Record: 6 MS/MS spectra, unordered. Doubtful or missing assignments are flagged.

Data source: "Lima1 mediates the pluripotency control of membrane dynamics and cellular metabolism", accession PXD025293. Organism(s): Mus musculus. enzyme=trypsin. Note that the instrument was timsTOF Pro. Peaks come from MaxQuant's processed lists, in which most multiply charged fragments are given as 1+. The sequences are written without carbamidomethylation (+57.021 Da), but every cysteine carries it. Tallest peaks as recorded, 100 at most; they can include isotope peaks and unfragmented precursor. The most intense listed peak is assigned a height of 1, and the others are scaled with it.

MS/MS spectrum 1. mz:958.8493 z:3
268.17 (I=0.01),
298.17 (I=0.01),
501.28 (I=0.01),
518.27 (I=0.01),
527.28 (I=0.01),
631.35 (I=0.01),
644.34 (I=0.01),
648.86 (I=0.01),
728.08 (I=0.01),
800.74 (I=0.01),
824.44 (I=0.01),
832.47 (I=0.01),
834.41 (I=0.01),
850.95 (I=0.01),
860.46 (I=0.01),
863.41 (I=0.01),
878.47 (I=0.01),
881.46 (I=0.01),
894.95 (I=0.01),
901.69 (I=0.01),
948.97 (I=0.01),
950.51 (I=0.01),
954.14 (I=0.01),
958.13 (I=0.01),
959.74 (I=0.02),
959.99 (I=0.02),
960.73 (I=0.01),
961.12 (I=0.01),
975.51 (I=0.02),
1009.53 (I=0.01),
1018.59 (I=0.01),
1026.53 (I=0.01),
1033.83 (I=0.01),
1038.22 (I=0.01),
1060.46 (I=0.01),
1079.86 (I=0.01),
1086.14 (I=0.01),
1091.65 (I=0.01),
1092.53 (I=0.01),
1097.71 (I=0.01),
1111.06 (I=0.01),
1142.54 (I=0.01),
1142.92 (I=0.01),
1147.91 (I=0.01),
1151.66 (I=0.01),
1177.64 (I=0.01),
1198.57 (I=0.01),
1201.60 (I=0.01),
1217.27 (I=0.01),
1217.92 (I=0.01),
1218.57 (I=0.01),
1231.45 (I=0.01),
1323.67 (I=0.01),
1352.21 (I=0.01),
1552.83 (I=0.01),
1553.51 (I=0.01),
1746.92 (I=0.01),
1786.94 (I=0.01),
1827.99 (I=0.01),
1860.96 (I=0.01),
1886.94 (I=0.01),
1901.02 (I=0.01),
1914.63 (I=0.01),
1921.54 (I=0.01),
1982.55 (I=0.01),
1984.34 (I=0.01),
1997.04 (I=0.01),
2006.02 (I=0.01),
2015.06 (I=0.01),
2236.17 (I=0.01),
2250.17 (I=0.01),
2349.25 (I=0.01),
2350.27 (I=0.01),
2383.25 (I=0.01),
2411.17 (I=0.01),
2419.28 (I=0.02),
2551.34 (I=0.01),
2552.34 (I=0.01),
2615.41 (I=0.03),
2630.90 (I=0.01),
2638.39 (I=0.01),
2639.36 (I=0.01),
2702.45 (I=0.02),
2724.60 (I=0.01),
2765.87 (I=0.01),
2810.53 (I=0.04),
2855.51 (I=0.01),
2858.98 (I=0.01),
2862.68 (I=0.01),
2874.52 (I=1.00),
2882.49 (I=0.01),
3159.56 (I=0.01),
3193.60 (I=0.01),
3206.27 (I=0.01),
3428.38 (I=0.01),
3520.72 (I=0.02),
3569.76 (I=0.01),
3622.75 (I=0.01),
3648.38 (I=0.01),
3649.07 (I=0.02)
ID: TASPVAPVHPPIQWAPHLPGLM[Oxidation]CLLR (low)
Matched peaks: [(975.51, "y(8)"), (2015.06, "y(17)"), (2419.28, "y(21)"), (2615.41, "y(23)"), (2702.45, "y(24)"), (527.28, "b(6)"), (860.46, "b(9)"), (1552.83, "b(15)"), (1786.94, "b(17)"), (950.51, "b(18)^2+"), (832.47, "a(9)"), (2874.52, "parent")]

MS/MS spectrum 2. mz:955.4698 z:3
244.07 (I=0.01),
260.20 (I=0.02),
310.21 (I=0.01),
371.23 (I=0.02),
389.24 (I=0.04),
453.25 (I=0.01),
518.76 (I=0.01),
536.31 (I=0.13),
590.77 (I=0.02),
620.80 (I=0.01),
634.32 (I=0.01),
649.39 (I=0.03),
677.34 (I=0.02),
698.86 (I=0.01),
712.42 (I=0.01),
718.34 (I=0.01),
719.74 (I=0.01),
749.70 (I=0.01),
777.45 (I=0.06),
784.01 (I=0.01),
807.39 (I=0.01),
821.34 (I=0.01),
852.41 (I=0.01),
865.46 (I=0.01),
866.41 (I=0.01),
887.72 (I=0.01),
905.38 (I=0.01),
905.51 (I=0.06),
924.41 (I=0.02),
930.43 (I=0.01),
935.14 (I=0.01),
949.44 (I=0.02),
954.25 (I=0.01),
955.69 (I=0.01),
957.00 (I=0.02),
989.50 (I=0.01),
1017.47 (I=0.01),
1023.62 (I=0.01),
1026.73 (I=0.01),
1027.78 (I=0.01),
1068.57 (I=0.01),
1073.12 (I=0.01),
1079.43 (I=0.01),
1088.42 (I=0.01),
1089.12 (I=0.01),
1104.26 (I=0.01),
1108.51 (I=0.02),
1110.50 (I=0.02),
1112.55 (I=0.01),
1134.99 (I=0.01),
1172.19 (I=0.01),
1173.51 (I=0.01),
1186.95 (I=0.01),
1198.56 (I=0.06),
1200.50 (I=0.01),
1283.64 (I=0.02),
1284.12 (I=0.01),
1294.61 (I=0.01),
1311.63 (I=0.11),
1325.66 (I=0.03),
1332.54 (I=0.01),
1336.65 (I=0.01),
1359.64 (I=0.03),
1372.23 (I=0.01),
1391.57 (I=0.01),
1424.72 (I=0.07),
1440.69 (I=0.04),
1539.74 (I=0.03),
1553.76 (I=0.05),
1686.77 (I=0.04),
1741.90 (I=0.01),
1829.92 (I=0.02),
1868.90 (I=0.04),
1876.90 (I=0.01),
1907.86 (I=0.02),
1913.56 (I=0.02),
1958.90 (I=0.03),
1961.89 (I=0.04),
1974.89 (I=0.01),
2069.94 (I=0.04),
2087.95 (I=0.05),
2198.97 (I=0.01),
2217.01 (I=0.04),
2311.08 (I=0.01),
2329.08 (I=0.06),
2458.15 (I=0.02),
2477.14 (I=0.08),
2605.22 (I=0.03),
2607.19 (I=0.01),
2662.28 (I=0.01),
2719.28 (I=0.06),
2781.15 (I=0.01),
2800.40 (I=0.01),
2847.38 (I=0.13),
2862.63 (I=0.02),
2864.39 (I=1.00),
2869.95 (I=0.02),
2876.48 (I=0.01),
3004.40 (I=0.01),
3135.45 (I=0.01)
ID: LANPHSGEGATYLIDM[Oxidation]CLQQLFEIK (very high)
Calculated mass: 2863.3885 Da
Precursor mass error: -0.3 ppm
Backbone bonds with an ion: 14 of 24
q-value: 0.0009
Source protein: Ribonuclease H2 subunit B (Rnaseh2b, Q80ZV0)
Matched peaks: [(260.20, "y(2)"), (389.24, "y(3)"), (536.31, "y(4)"), (649.39, "y(5)"), (777.45, "y(6)"), (905.51, "y(7)"), (453.25, "y(7)^2+"), (1325.66, "y(10)"), (1440.69, "y(11)"), (1553.76, "y(12)"), (1829.92, "y(14)"), (677.34, "b(7)"), (1198.56, "b(12)"), (1311.63, "b(13)"), (1424.72, "b(14)"), (1539.74, "b(15)"), (1686.77, "b(16)"), (2087.95, "b(19)"), (1108.51, "b(20)^2+"), (2329.08, "b(21)"), (2605.22, "b(23)"), (1359.64, "b(24)^2+"), (371.23, "y(3)-H2O"), (2662.28, "y(23)-H2O"), (1017.47, "b(11)-H2O"), (590.77, "b(12)-H2O^2+"), (1294.61, "b(13)-NH3"), (2069.94, "b(19)-H2O"), (2198.97, "b(20)-NH3"), (2311.08, "b(21)-H2O"), (2458.15, "b(22)-H2O"), (1283.64, "a(13)"), (2864.39, "parent")]

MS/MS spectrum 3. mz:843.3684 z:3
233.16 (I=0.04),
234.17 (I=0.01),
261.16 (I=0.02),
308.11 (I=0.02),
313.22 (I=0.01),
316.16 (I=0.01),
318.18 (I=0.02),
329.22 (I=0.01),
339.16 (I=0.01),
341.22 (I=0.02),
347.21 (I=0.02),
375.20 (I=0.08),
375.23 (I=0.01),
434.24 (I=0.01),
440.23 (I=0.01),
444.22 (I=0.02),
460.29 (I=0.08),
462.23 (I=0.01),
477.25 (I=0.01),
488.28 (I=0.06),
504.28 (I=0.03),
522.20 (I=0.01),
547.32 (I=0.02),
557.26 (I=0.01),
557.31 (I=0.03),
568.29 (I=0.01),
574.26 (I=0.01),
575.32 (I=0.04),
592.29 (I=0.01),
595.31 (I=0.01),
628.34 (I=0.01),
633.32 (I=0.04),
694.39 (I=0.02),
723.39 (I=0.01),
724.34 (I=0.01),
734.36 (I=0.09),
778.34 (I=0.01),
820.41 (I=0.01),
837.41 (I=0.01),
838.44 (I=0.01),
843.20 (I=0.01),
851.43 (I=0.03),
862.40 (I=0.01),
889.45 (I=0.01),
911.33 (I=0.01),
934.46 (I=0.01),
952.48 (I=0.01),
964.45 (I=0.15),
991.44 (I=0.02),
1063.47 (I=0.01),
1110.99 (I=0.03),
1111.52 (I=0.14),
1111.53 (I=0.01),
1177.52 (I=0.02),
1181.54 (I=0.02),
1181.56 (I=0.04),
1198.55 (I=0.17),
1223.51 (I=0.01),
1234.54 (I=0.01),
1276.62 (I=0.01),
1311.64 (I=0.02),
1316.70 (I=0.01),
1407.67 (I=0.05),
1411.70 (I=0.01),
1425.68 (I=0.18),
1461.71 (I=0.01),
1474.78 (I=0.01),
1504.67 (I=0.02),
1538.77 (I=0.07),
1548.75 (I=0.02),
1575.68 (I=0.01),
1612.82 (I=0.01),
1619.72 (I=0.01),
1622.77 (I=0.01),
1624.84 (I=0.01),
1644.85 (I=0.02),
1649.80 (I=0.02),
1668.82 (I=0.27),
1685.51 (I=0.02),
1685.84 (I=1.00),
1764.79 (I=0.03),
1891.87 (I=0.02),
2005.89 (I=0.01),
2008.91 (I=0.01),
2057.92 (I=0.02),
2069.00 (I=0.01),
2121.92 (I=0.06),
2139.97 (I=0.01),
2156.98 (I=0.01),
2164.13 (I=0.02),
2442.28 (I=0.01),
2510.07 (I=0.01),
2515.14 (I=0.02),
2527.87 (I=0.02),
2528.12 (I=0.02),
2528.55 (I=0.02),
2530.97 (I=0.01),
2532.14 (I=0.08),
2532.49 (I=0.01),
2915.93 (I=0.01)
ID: FCVDNGAM[Oxidation]IAQAGWEM[Oxidation]FQAGHR (high)
Calculated mass: 2527.0831 Da
Precursor mass error: +0.1 ppm
Backbone bonds with an ion: 13 of 21
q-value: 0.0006
Source protein: tRNA N6-adenosine threonylcarbamoyltransferase (Osgep, Q8BWU5)
Matched peaks: [(440.23, "y(4)"), (568.29, "y(5)"), (862.40, "y(7)"), (991.44, "y(8)"), (1177.52, "y(9)"), (1234.54, "y(10)"), (1504.67, "y(13)"), (1764.79, "y(15)"), (2121.92, "y(19)"), (1110.99, "y(20)^2+"), (308.11, "b(2)"), (522.20, "b(4)"), (911.33, "b(8)"), (1223.51, "b(11)"), (2057.92, "y(19)-CH4SO"), (2156.98, "y(20)-CH4SO")]

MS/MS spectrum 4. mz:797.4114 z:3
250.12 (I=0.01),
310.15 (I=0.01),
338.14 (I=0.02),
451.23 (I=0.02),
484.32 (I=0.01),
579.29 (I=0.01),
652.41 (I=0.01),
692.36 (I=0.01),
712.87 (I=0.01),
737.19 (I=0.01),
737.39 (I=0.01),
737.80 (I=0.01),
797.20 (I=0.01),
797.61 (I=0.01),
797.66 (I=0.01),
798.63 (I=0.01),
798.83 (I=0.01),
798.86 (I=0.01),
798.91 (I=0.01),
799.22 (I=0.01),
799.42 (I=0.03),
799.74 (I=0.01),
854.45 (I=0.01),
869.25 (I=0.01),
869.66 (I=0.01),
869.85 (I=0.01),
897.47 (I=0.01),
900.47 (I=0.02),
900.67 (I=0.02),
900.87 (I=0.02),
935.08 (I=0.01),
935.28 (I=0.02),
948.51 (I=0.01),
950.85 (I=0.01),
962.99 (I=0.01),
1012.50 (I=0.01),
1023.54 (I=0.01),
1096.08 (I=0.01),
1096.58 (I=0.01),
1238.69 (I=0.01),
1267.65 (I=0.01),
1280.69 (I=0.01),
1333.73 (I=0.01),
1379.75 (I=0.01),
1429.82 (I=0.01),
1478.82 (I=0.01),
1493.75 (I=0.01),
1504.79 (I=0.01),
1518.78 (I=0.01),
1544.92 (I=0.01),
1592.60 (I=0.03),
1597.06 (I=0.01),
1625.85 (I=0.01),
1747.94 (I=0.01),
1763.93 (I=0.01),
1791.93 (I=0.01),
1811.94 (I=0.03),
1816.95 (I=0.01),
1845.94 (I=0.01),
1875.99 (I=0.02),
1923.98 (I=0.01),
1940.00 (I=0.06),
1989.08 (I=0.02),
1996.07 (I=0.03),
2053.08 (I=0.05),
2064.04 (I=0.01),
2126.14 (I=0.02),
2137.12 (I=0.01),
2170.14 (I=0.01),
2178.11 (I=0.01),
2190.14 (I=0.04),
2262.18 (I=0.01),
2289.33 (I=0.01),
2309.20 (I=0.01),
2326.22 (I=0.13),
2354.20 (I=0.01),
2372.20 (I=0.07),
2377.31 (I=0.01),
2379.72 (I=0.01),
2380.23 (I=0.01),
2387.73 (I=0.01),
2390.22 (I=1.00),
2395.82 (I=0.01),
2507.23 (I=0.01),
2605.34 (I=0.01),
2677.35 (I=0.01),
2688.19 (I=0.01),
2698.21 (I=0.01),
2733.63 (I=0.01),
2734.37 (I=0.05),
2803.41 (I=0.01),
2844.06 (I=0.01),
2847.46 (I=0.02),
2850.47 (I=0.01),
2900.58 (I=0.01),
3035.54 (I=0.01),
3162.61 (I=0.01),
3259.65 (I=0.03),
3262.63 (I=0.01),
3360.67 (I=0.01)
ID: [Acetyl]-SAHLQWM[Oxidation]VVRNCSSFLIKR (high)
Calculated mass: 2389.2147 Da
Precursor mass error: -1.0 ppm
Backbone bonds with an ion: 8 of 18
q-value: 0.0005
Source protein: Large ribosomal subunit protein eL28 (Rpl28, P41105)
Matched peaks: [(1280.69, "y(10)"), (1379.75, "y(11)"), (1478.82, "y(12)"), (1625.85, "y(13)"), (1811.94, "y(14)"), (1940.00, "y(15)"), (2053.08, "y(16)"), (2190.14, "y(17)"), (338.14, "b(3)"), (451.23, "b(4)"), (579.29, "b(5)"), (1747.94, "y(14)-CH4SO"), (897.47, "y(14)-H2O^2+"), (1875.99, "y(15)-CH4SO"), (1989.08, "y(16)-CH4SO"), (2126.14, "y(17)-CH4SO"), (310.15, "a(3)"), (2390.22, "parent")]

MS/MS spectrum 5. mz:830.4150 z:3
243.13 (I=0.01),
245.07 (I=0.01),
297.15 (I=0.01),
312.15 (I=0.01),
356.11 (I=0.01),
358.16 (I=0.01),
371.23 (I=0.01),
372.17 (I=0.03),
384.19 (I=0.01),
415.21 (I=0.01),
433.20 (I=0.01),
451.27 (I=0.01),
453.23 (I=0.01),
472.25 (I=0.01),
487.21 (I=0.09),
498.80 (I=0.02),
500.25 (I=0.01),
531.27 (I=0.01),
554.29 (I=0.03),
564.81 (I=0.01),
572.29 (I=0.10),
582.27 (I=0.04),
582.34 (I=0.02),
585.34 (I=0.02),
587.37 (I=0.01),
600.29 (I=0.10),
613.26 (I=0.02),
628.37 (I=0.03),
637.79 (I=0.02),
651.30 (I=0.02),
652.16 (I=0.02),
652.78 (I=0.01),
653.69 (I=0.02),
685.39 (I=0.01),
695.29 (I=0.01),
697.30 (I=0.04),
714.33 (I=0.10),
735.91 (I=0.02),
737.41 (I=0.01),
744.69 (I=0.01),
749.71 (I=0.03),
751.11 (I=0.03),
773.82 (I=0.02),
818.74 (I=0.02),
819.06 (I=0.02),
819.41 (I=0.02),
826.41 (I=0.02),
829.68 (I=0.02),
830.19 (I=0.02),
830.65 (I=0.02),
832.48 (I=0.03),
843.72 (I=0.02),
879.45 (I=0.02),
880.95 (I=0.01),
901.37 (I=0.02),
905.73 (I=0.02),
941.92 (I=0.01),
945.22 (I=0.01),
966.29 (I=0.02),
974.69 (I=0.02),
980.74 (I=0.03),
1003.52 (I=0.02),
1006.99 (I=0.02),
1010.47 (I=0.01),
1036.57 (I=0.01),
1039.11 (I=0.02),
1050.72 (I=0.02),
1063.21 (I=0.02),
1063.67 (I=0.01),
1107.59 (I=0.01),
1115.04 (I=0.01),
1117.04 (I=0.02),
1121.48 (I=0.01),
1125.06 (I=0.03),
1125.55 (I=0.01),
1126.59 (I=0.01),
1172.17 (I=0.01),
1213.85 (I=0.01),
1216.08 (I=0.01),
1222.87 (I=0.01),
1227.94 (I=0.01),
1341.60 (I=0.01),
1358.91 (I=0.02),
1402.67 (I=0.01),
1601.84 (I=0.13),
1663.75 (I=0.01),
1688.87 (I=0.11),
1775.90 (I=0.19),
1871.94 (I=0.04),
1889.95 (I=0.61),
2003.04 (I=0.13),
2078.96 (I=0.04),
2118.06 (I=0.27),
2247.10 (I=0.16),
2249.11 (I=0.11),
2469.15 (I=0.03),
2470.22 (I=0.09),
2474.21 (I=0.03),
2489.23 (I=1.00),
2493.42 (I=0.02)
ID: LEEDINSSMTNSTAASRPPVTLR (high)
Calculated mass: 2488.2228 Da
Precursor mass error: +0.2 ppm
Backbone bonds with an ion: 9 of 22
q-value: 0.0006
Source protein: Poly(rC)-binding protein 1 (Pcbp1, P60335)
Matched peaks: [(498.80, "y(9)^2+"), (735.91, "y(14)^2+"), (1601.84, "y(15)"), (1688.87, "y(16)"), (1775.90, "y(17)"), (1889.95, "y(18)"), (2003.04, "y(19)"), (2118.06, "y(20)"), (2247.10, "y(21)"), (749.71, "y(21)^3+"), (243.13, "b(2)"), (372.17, "b(3)"), (487.21, "b(4)"), (600.29, "b(5)"), (714.33, "b(6)"), (879.45, "y(17)-H2O^2+"), (1871.94, "y(18)-H2O"), (1115.04, "y(21)-H2O^2+"), (697.30, "b(6)-NH3"), (572.29, "a(5)"), (2489.23, "parent"), (245.07, "int(ED)")]

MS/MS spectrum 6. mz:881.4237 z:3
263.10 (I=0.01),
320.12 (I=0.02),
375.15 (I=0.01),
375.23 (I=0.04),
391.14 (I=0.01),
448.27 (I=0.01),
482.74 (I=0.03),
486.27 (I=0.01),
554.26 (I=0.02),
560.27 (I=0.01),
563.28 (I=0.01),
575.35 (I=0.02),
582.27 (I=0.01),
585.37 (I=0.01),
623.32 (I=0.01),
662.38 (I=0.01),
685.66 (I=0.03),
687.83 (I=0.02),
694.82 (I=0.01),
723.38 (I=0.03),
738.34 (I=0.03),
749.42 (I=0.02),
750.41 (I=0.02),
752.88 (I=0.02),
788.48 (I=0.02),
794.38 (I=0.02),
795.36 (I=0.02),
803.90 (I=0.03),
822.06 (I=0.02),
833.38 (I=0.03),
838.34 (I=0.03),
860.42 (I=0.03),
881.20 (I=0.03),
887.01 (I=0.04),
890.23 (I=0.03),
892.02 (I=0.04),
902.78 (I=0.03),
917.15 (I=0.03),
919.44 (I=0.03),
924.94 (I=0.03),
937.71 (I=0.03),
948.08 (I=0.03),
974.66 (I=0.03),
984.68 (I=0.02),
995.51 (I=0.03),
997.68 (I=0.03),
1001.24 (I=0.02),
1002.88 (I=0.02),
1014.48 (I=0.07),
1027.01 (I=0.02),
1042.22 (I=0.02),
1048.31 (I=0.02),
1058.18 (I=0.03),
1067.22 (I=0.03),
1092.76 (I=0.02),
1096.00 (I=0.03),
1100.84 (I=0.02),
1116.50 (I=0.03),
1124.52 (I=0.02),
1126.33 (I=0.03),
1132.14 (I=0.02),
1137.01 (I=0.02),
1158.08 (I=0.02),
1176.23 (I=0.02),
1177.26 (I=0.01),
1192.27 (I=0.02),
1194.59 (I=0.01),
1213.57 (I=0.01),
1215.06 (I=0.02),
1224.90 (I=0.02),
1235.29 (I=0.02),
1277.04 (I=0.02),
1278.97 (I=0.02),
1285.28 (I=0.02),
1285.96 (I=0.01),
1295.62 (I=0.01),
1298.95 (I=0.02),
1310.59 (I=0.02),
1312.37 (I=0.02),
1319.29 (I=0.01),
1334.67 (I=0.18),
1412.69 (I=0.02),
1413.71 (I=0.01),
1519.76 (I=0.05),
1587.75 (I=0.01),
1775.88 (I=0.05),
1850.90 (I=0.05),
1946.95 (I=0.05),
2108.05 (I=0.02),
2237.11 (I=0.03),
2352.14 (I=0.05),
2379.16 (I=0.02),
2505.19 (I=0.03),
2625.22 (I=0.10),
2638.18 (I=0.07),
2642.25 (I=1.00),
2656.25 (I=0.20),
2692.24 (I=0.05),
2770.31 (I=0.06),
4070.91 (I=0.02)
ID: FDGSETRPFSPSPLNNM[Oxidation]SSTVTVR (high)
Calculated mass: 2641.2442 Da
Precursor mass error: +1.9 ppm
Backbone bonds with an ion: 8 of 23
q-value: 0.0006
Source protein: Telomere-associated protein RIF1 (Rif1, J7I1C3)
Matched peaks: [(375.23, "y(3)"), (575.35, "y(5)"), (662.38, "y(6)"), (749.42, "y(7)"), (1124.52, "y(10)"), (1334.67, "y(12)"), (263.10, "b(2)"), (320.12, "b(3)"), (554.26, "y(10)-NH3^2+"), (1587.75, "y(15)-H2O"), (794.38, "y(15)-H2O^2+"), (694.82, "b(13)-NH3^2+"), (2642.25, "parent")]